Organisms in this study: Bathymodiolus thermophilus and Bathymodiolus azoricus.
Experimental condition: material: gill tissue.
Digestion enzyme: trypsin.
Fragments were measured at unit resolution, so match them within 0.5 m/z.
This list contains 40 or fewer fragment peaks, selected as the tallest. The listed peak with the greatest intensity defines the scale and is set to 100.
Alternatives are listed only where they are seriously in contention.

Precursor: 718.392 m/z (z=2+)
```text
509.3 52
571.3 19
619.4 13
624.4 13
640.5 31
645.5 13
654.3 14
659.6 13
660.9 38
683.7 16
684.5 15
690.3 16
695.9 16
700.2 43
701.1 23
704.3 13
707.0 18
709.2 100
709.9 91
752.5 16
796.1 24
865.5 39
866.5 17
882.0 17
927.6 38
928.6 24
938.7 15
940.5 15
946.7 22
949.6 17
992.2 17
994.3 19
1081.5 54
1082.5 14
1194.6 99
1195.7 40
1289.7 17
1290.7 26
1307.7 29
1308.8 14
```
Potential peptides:
- KILSEIQDGSFAK, near certain
PTMs: none; Theoretical neutral mass: 1434.7718 Da; Matched intensity: 56%; Measured neutral mass: 1434.769 Da
Annotation:
ion	m/z
y5	509.3
y6	624.4
y7	752.5
y8	865.5
y10	1081.5
y11	1194.6
y12	1307.7
y12^2	654.3
b5	571.3
b8	927.6
b12	1289.7
y12-NH3	1290.7
b12^2 or y12-H2O^2	645.5
precursor-H2O^2	709.2
y8 13C	866.5
b8 13C	928.6
y10 13C	1082.5
y11 13C	1195.7
y12 13C	1308.8